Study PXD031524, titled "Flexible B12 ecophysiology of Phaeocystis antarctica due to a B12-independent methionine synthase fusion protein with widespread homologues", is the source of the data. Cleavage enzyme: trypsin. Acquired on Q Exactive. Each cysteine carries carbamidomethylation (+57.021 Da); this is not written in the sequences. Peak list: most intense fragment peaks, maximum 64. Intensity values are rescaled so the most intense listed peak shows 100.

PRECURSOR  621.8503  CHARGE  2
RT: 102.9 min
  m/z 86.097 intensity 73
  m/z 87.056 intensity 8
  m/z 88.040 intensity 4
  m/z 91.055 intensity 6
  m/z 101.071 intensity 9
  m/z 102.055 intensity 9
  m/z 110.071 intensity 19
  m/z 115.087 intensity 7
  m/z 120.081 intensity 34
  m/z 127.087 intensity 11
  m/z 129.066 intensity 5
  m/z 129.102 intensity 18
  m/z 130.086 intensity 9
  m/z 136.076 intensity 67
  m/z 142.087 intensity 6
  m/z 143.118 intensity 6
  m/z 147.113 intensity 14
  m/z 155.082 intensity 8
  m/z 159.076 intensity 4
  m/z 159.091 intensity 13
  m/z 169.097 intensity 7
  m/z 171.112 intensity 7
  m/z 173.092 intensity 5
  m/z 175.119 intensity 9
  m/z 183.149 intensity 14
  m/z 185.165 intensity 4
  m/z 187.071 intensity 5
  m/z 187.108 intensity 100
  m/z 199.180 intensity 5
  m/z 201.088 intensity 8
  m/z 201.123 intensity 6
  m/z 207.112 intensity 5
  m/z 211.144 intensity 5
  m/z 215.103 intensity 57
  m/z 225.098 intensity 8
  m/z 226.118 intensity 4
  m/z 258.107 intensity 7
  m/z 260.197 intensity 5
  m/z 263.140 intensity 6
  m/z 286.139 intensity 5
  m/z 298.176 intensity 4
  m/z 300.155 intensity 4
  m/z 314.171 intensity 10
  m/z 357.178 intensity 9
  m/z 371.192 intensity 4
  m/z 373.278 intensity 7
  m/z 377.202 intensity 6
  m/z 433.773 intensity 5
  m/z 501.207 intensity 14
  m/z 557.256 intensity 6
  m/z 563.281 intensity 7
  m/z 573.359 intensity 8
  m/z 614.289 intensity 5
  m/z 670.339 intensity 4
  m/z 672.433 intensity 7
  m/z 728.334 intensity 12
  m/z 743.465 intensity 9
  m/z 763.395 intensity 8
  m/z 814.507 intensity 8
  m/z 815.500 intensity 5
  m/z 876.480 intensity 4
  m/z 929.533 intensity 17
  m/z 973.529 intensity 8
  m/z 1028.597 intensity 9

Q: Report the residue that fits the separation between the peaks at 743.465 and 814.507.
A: They sit 71.042 apart, and that matches alanine (A) (residue mass 71.037).

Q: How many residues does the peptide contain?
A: 12 residues long.

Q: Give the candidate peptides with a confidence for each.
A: DVVDAAVAELLK (very high)

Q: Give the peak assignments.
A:
L/I immonium: 86.097
a1: 88.040
E immonium: 102.055
y1-H2O: 129.102
y1-NH3: 130.086
internal AV-CO: 143.118
y1: 147.113
internal DA-CO: 159.076
internal AV: 171.112
internal AE-CO: 173.092
internal DA: 187.071
a2: 187.108
internal AE: 201.088
b2: 215.103
internal DAA: 258.107
y2: 260.197
internal VDA: 286.139
internal VAE: 300.155
b3: 314.171
internal VDAA: 357.178
internal AVAE: 371.192
y3: 373.278
y5: 573.359
b7: 670.339
y6: 672.433
y7: 743.465
y8: 814.507
y9: 929.533
y10: 1028.597
Further peaks fit a co-eluting peptide: HSEFINYPISLWTEK [z=3] - b2 225.098, y3 377.202, b4 501.207, y4 563.281, b5 614.289, b6 728.334, y6 763.395, y7 876.480, y8 973.529